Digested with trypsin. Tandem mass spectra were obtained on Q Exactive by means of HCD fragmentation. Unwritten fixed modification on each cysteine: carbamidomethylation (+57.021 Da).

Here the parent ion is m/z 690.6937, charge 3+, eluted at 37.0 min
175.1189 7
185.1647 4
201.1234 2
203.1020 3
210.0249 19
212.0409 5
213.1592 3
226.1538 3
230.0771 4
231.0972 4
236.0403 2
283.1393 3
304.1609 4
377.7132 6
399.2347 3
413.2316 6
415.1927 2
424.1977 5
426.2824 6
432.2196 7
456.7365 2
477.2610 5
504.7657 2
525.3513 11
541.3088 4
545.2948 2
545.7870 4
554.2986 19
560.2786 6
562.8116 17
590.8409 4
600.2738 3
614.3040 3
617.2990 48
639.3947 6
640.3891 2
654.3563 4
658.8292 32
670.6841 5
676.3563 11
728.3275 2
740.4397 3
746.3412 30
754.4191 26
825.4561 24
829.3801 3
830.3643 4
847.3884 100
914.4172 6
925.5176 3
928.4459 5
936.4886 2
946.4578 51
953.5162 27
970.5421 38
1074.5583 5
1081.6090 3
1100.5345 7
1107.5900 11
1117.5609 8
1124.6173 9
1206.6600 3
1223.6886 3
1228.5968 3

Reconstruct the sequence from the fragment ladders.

The precursor ion at m/z 690.6937 carries charge 3+, so its neutral mass is 2069.059 Da.

The y-ion series, read from the C-terminus, with a start of 19.018 (water plus a proton):
y1 175.1189: +156.1011 = R
y2 304.1609: +129.0420 = E
y3 432.2196: +128.0587 = Q
y4 560.2786: +128.0590 = Q
y5 617.2990: +57.0204 = G
y6 746.3412: +129.0422 = E
y7 847.3884: +101.0472 = T
y8 946.4578: +99.0694 = V
y9 1117.5609: +171.1031 = K(+43.01)
From: last y ion; to: whole peptide (MH+); difference: 952.51 = residues not identified by this step

b ions: N-terminus first, starting mass one proton (1.007):
b 426.2824: +425.2751 = residues not identified by this step
b 525.3513: +99.0689 = V
b 639.3947: +114.0434 = N
b 754.4191: +115.0244 = D
b 825.4561: +71.0370 = A
b 953.5162: +128.0601 = Q
b 1124.6173: +171.1011 = K(+43.01)
b 1223.6886: +99.0713 = V

Result: (425.2751 Da)VNDAQK(carb)VTEGQQER, incomplete where a mass is shown.

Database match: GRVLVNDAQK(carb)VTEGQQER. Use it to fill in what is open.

- GRVL: calculated 425.275, observed 425.2751
Calculated mass 2069.061 Da; observed 2069.059 Da.

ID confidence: 90%
Assigned peaks:
  175.1189 y1
  185.1647 internal-VL-CO
  201.1234 internal-VT
  203.1020 internal-TE-CO
  213.1592 internal-VL
  230.0771 internal-ND
  231.0972 internal-TE
  304.1609 y2
  377.7132 b7²⁺
  399.2347 internal-QK(carb)V
  413.2316 b8²⁺
  415.1927 y3-NH3
  424.1977 y7²⁺
  426.2824 b4
  432.2196 y3
  477.2610 b9²⁺
  525.3513 b5
  554.2986 b10-NH3²⁺
  560.2786 y4
  562.8116 b10²⁺
  600.2738 y5-NH3
  614.3040 y10-H2O²⁺
  617.2990 y5
  639.3947 b6
  654.3563 b12-NH3²⁺
  658.8292 y11²⁺
  728.3275 y6-H2O
  746.3412 y6
  754.4191 b7
  825.4561 b8
  829.3801 y7-H2O
  830.3643 y7-NH3
  847.3884 y7
  925.5176 a9
  928.4459 y8-H2O
  936.4886 b9-NH3
  946.4578 y8
  953.5162 b9
  1100.5345 y9-NH3
  1107.5900 b10-NH3
  1117.5609 y9
  1124.6173 b10
  1206.6600 b11-NH3
  1223.6886 b11
  1228.5968 y10-NH3